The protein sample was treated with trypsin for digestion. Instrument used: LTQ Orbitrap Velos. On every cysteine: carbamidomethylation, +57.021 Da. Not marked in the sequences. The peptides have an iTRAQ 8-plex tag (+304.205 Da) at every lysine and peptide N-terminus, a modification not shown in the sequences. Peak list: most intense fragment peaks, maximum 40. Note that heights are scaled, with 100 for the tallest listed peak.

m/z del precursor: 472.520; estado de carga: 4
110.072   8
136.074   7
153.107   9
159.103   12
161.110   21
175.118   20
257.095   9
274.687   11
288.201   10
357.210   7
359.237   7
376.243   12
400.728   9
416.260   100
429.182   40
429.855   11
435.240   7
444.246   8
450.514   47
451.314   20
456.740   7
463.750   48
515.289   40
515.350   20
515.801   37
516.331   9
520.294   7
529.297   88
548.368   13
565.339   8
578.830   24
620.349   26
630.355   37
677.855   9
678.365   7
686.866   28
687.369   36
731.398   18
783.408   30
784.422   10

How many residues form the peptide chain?
16 amino acid residues.

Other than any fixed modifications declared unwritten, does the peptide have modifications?
No, nothing to report.

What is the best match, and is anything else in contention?
AISHSSGLVTDVGALR
Probability correct: 99%

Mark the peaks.
110.072 [Imm-H], 175.118 [y1], 288.201 [y2], 357.210 [b4(2+)], 359.237 [y3], 376.243 [b1], 400.728 [b5(2+)], 416.260 [y4], 435.240 [b6-18(2+)], 444.246 [b6(2+)], 463.750 [b7-18(2+)], 520.294 [b8-18(2+)], 529.297 [b8(2+)], 548.368 [a3], 578.830 [b9(2+)], 620.349 [b10-18(2+)], 630.355 [y6], 677.855 [b11-18(2+)], 686.866 [b11(2+)], 687.369 [b11(2+) isotope], 731.398 [y7]

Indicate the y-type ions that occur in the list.
y1, y2, y3, y4, y6 and y7.

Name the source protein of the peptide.
Acetyl-coa carboxylase (ACC1, B7G7S4), residues 1227 to 1242.

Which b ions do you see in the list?
b1, b4, b5, b6, b8, b9 and b11.

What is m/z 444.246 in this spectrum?
The peak at m/z 444.246 is assigned to b6(2+), which represents the first 6 residues (AISHSS), charge 2+.